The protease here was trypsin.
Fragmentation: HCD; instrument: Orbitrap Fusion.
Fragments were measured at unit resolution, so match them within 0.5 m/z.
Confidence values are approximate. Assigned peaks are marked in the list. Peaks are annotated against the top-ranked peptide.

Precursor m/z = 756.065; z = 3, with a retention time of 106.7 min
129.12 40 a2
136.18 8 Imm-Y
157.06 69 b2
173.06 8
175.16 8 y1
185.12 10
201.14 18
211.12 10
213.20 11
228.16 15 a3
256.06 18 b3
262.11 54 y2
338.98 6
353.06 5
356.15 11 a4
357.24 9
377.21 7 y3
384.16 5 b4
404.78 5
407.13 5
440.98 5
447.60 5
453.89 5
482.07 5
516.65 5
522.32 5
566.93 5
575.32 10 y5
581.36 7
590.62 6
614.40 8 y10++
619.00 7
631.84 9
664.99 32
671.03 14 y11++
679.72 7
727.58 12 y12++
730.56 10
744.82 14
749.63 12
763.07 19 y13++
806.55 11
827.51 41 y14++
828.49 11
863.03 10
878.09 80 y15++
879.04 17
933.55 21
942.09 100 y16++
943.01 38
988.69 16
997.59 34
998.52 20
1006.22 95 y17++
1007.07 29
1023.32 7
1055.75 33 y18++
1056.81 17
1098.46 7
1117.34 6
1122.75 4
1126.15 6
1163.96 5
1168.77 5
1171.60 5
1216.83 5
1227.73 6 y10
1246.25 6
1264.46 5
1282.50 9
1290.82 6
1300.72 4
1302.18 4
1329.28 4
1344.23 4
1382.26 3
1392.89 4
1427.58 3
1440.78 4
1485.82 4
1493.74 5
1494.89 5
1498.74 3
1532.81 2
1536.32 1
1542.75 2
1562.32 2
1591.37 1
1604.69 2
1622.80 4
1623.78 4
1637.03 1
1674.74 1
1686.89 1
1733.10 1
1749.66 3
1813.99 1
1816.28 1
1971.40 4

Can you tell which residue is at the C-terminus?
R, that is, arginine.

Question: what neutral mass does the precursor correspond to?
2265.173 Da, from (m/z − 1.00728) × 3.

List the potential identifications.
GVVQQTEALLRGFYEVVDSR 0.99

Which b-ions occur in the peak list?
b2, b3 and b4.